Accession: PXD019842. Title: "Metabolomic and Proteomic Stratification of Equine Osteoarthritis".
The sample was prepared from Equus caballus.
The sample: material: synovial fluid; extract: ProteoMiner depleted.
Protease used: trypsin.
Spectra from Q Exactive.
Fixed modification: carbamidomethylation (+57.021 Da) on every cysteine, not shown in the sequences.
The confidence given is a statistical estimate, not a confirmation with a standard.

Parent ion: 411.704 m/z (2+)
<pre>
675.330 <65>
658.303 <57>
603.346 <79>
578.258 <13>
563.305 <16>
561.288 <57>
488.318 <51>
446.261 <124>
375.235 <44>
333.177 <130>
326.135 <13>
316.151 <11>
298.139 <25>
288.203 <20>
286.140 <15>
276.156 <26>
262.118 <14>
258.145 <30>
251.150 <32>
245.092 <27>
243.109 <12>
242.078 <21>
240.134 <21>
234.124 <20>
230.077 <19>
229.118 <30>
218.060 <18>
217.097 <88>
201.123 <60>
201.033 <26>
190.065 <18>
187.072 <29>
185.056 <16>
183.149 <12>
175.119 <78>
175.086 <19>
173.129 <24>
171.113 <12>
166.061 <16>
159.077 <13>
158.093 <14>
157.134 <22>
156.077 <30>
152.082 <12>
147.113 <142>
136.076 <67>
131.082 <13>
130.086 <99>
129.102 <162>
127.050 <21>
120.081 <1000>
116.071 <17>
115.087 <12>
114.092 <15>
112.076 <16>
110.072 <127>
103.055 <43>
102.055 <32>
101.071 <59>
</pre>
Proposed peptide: FNDLGEK [99%]
Elemental formula: C36H55N9O13
Theoretical neutral mass: 821.3919 Da
Explained intensity: 66%
Protein match: Albumin (ALB, P35747)
Residues whose order the peaks leave open: none
Peaks accounted for: 147.113 y1 | 276.156 y2 | 333.177 y3 | 446.261 y4 | 561.288 y5 | 675.330 y6 | 262.118 b2 | 129.102 y1-H2O | 130.086 y1-NH3 | 258.145 y2-H2O | 316.151 y3-NH3 | 658.303 y6-NH3 | 245.092 b2-NH3 | 234.124 a2 | 159.077 internal GE-CO | 171.113 internal LG | 187.072 internal GE | 201.123 internal DL-CO | 229.118 internal DL | 230.077 internal ND | 286.140 internal DLG | 102.055 Imm-E | 120.081 Imm-F